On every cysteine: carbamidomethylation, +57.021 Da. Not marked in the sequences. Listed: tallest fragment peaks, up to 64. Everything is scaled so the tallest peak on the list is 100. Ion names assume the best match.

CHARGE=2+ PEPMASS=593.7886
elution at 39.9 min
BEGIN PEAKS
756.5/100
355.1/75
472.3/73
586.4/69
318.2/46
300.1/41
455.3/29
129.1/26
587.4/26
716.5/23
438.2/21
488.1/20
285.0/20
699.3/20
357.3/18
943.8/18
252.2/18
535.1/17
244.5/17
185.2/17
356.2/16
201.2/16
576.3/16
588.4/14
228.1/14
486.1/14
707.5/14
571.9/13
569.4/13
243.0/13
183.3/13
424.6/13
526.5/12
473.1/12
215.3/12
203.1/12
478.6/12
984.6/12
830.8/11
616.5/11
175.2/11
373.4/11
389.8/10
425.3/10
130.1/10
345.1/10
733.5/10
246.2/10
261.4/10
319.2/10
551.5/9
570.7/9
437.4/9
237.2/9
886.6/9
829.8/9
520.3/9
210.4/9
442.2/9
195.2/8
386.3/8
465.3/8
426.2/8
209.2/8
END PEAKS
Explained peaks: y2 = 261.4, y4 = 472.3, y5 = 586.4, y6 = 699.3, y7 = 756.5, y9 = 984.6, b2 = 203.1, b3 = 318.2, b5 = 488.1, y1-H2O = 129.1, y3-H2O = 357.3, y5-NH3 = 569.4, b2-H2O = 185.2, b3-H2O = 300.1, a2 = 175.2, y4 isotope = 473.1, y5 isotope = 587.4
Possible sequences:
- DSDLGLNPNNK [0.99]
Chemical formula: C48H79N15O20 | Calculated monoisotopic mass: 1185.5626 Da | Precursor error: +0.1 ppm | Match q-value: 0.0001 | Source protein: Ribosome-recycling factor (frr, Q9RU82) | Taxon: Deinococcus radiodurans | Stretches of unproven order: D1-S2, P8-N9, N10-K11

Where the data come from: Digestion protease: trypsin. Which fragmentation method? HCD. The fragment scans are low resolution (about ±0.5 m/z).